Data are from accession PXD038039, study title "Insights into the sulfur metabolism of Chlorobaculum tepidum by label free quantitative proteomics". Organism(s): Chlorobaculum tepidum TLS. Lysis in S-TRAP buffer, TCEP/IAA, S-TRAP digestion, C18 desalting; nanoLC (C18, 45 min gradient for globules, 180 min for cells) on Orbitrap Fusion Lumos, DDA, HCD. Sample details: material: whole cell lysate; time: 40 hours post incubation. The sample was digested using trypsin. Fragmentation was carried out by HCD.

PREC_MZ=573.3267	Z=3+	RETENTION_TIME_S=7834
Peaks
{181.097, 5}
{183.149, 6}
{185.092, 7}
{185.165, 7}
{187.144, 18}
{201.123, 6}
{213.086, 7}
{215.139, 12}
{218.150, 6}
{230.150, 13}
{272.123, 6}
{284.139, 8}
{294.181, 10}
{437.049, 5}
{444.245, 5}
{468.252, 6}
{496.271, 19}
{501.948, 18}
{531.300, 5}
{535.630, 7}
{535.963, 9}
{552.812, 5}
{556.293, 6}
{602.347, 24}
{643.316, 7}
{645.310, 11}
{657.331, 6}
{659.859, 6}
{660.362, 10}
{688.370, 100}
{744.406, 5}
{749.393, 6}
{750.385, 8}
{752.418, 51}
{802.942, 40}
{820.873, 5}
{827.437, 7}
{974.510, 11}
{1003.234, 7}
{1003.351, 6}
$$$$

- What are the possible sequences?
  ITKGDVLFALEEARR (near certain)

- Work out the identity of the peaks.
  a2 187.14, b2 215.14, int(TK) 230.15, int(GDV) 272.12, y8 2+ 496.27, y13 3+ 501.95, y4 531.30, y14 3+ 535.63, y14 3+ M+1 535.96, y9 2+ 552.81, y10 2+ 602.35, y5-NH3 643.32, y11 2+ 659.86, y12 2+ 688.37, y13 2+ 752.42, y14 2+ 802.94, y7-NH3 827.44, y8-NH3 974.51